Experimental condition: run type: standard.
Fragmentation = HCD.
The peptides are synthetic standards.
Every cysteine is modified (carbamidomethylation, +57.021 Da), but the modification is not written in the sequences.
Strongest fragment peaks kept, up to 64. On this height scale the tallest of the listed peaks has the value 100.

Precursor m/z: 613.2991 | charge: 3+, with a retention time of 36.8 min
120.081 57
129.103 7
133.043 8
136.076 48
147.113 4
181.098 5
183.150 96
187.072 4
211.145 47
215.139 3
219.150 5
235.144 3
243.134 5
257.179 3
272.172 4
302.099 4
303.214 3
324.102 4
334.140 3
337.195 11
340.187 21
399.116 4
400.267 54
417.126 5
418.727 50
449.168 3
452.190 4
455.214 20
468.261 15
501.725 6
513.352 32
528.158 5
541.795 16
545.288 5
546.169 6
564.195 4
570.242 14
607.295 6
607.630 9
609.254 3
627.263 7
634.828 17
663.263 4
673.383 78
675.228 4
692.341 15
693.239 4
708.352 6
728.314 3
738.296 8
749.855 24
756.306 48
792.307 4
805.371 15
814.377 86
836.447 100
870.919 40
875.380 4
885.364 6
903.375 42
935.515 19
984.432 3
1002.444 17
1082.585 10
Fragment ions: [(147.113, "y_1"), (303.214, "y_2"), (400.267, "y_3"), (513.352, "y_4"), (257.179, "y_4++"), (673.383, "y_5"), (337.195, "y_5++"), (836.447, "y_6"), (418.727, "y_6++"), (935.515, "y_7"), (468.261, "y_7++"), (1082.585, "y_8"), (541.795, "y_8++"), (634.828, "y_10++"), (692.341, "y_11++"), (749.855, "y_12++"), (814.377, "y_13++"), (870.919, "y_14++"), (211.145, "b_2"), (340.187, "b_3"), (455.214, "b_4"), (570.242, "b_5"), (627.263, "b_6"), (756.306, "b_7"), (903.375, "b_8"), (1002.444, "b_9"), (129.103, "y_1-H2O"), (805.371, "y_13-H2O++"), (609.254, "b_6-H2O"), (738.296, "b_7-H2O"), (885.364, "b_8-H2O"), (984.432, "b_9-H2O"), (183.150, "a_2"), (728.314, "a_7"), (875.380, "a_8"), (607.295, "parent-H2O+++"), (187.072, "int GE"), (215.139, "int LE-CO"), (243.134, "int LE"), (302.099, "int DGE"), (324.102, "int YC"), (334.140, "int GEF"), (417.126, "int EDDG"), (449.168, "int DGEF"), (120.081, "immonium F"), (133.043, "immonium C(cam)"), (136.076, "immonium Y"), (607.630, "parent-H2O+++ 13C")]
Potential peptides:
1. PLEDDGEFVYCLPRK | 99%
PTMs: only the fixed ones
Molecular formula: C82H124N20O26S
Monoisotopic mass: 1836.8716 Da
Precursor error: +2.1 ppm
Intensity explained: 94%
Bond coverage: 14 of 14
Neutral mass: 1836.875 Da